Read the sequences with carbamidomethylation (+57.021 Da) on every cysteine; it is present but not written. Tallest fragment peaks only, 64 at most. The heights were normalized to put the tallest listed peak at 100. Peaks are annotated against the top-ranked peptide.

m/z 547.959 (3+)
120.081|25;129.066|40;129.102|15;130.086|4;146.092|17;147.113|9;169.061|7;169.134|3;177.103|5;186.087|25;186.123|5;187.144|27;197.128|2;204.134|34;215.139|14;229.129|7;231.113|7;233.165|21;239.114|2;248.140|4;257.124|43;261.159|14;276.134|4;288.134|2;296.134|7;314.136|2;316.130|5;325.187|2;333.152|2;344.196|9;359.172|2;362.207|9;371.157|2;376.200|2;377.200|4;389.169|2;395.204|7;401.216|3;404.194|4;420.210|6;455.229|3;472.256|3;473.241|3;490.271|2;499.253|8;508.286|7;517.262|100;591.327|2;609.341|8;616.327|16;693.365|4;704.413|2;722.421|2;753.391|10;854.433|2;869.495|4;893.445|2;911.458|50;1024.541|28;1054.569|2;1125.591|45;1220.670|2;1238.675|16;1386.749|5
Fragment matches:
147.113,y1
204.134,y2
420.210,y4
517.262,y5
616.327,y6
753.391,y7
377.200,y7++
854.433,y8
911.458,y9
1024.541,y10
1238.675,y12
129.066,b2
257.124,b3
404.194,b4
129.102,y1-H2O
130.086,y1-NH3
186.123,y2-H2O
499.253,y5-H2O
893.445,y9-H2O
1220.670,y12-H2O
239.114,b3-H2O
229.129,a3
376.200,a4
169.134,int VP-CO
186.087,int GQ
187.144,int LT-CO
197.128,int VP
215.139,int LT
233.165,int FL-CO
248.140,int QF-CO
261.159,int FL
276.134,int QF
296.134,int GTH
314.136,int PSE
344.196,int FLT-H2O
362.207,int FLT
371.157,int PSEG
395.204,int GTHV
120.081,imm(F)
Peptide call: AGQFLTIGTHVPSEGK, 99%
Mods: none
Share of listed intensity explained: 80%
Source protein: Putative FAD/NAD(P)-binding oxidoreductase (NVIE_007970, A0A060HP89)
Measured neutral mass: 1640.855 Da
Order taken from the database: A1-G2, L5-T6, S13-E14

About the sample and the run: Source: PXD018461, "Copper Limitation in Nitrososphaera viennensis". Taxonomy: Nitrososphaera viennensis EN76. The sample: strain: EN76; material: cells; treatment: copper limitation (TETA chelator); time: 13 days; extract: TRIzol protein extract. The protease here was trypsin. Data acquired on Q Exactive Plus. Note that fragments of known charge are reported as if singly charged.